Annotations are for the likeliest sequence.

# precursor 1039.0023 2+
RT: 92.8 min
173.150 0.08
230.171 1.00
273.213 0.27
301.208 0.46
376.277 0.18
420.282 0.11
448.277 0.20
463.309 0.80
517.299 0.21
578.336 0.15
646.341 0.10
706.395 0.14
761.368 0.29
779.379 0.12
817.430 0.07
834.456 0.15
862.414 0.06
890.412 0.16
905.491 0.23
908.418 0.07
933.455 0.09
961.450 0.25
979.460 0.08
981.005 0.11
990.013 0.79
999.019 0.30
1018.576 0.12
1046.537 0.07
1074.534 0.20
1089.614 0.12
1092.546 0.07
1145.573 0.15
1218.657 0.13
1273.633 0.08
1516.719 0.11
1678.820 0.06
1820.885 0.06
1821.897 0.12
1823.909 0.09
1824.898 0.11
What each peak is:
* 376.277 = y1 +K[TMT6plex]
* 463.309 = y2 +S
* 578.336 = y3 +D
* 706.395 = y4 +Q
* 834.456 = y5 +Q
* 905.491 = y6 +A
* 1018.576 = y7 +L
* 1089.614 = y8 +A
* 1218.657 = y9 +E
* 301.208 = b1 +[TMT6plex]-A
* 448.277 = b2 +F
* 817.430 = y5-NH3
* 1678.820 = y13-H3PO4
* 517.299 = b3-H3PO4
* 646.341 = b4-H3PO4
* 761.368 = b5-H3PO4
* 890.412 = b6-H3PO4
* 961.450 = b7-H3PO4
* 1074.534 = b8-H3PO4
* 1145.573 = b9-H3PO4
* 1273.633 = b10-H3PO4
* 1516.719 = b12-H3PO4
* 273.213 = a1
* 420.282 = a2
* 990.013 = parent-H3PO4²⁺
* 230.171 = tag ion
Peptide call: [TMT6plex]-AFS[Phospho]EDEALAQQDSK[TMT6plex] [0.99]
PTMs: a TMT 6/10/11-plex tag on the N-terminus, phosphorylation on S3 and a TMT 6/10/11-plex tag on K14 | Formula: C80[13C]8H140N19[15N]2O34P | Error: +4.0 ppm | Share of listed intensity explained: 82% | Backbone bonds with an ion: 11 of 13

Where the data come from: Sample species: Mus musculus. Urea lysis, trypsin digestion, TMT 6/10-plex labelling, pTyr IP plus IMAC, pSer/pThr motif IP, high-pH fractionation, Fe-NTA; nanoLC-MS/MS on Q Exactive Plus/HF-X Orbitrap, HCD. Recorded for this sample: method: TMT labelled, phosphopeptide enrichment, LC-MS/MS. Digest: trypsin. Ion dissociation was performed by HCD.